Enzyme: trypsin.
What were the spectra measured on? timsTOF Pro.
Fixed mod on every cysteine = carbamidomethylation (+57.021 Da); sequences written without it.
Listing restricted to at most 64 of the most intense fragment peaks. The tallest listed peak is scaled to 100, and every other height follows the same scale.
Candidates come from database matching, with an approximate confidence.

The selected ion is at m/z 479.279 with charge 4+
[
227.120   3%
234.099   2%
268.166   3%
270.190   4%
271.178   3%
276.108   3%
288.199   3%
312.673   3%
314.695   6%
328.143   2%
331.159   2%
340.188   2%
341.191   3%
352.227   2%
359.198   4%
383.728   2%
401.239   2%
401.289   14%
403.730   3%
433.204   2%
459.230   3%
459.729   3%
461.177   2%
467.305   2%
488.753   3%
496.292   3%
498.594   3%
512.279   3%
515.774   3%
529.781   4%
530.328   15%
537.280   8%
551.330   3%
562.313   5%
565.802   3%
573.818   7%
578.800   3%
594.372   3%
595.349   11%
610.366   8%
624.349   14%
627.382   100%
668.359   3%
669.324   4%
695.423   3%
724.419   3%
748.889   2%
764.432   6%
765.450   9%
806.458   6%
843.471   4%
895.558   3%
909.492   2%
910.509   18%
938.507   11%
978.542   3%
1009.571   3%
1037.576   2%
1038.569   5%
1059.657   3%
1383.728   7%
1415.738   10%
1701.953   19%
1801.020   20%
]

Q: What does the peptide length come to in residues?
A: The peptide is 16 residues long.

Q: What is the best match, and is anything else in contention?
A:
1. LVLRPQEISNHPELIR, probability 99%

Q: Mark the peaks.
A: y2 at 288.199 | y3 at 401.289 | y4 at 530.328 | y5 at 627.382 | y6 at 764.432 | y11++ at 668.359 | y14 at 1701.953 | y15 at 1801.020 | y2-NH3 at 271.178 | y5-NH3 at 610.366 | y12-NH3 at 1415.738 | b13-NH3++ at 748.889 | internal PEL at 340.188 | internal PQEISN at 669.324